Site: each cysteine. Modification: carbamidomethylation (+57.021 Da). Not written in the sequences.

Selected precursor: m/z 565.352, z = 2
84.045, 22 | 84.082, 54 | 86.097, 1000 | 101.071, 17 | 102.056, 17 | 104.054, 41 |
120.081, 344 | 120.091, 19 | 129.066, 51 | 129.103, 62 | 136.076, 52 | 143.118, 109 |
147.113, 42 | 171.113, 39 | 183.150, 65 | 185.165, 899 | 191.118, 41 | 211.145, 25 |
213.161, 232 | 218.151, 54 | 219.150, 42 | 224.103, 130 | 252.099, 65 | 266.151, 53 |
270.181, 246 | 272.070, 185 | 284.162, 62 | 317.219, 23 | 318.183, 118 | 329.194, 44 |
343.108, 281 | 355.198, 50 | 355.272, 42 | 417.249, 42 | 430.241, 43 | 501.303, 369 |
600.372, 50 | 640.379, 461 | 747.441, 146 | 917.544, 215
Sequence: VIGIFVPSVAK 0.99
Modified residues: none; Molecular formula: C55H92N12O13; Monoisotopic mass: 1128.6907 Da; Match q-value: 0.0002; Source protein: GST N-terminal domain-containing protein (SMACR_00542, A0A8S9A122)
Assignments: imm(K-NH3) (84.082) | imm(L/I) (86.097) | imm(F) (120.081) | y1-H2O (129.103) | int(IG-CO) (143.118) | y1 (147.113) | int(IG) (171.113) | a2 (185.165) | b2 (213.161) | y2 (218.151) | int(VPS-H2O) (266.151) | b3 (270.181) | int(VPS) (284.162) | y3 (317.219) | int(GIF) (318.183) | int(PSVA) (355.198) | int(GIFV) (417.249) | y5 (501.303) | y6 (600.372) | y7 (747.441) | y9 (917.544)

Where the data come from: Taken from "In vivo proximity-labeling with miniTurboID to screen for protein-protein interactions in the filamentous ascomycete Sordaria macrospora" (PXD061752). The analysed material came from Sordaria macrospora. The sample: material: mycelium, biotin affinity-enriched proteins; medium: Biomalt maize medium. enzyme=trypsin. Spectra from Q Exactive HF. Peaks come from MaxQuant's processed lists, in which most multiply charged fragments are given as 1+.